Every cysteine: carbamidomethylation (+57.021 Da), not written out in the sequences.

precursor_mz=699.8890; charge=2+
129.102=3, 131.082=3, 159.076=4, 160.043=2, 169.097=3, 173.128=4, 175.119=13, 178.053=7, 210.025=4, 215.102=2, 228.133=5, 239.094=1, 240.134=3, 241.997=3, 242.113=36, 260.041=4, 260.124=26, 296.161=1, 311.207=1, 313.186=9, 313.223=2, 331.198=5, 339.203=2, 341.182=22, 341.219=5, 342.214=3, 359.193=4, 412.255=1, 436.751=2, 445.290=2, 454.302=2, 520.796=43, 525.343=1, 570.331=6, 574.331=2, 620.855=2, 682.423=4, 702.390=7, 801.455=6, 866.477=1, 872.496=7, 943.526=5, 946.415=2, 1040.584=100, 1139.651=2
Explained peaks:
175.119 y1
445.290 y4
574.331 y5
702.390 y6
801.455 y7
872.496 y8
436.751 y8²⁺
943.526 y9
1040.584 y10
520.796 y10²⁺
1139.651 y11
570.331 y11²⁺
620.855 y12²⁺
159.076 b2
260.124 b3
359.193 b4
242.113 b3-H2O
341.182 b4-H2O
131.082 a2
331.198 a4
169.097 int. PA
228.133 int. VQ
240.134 int. PAA
339.203 int. VPAA
Peptide call: SATVPAAVQEAAKR
Conf.: near certain, 99%
Close rivals: nothing close
Modifications: none; Chemical formula: C59H103N19O20; Mass error: +0.6 ppm; Explained intensity: 83%; Backbone bonds with an ion: 10 of 13; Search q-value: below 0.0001; Protein match: Uncharacterized protein PA3922 (PA3922, Q9HX91); Species: Pseudomonas aeruginosa

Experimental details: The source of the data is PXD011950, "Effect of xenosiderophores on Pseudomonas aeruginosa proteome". The sample derives from Pseudomonas aeruginosa PAO1. Experimental condition: strain: PAO1; material: cell lysate; medium: iron-starvation medium. The digest was prepared with trypsin. Spectra from Q Exactive.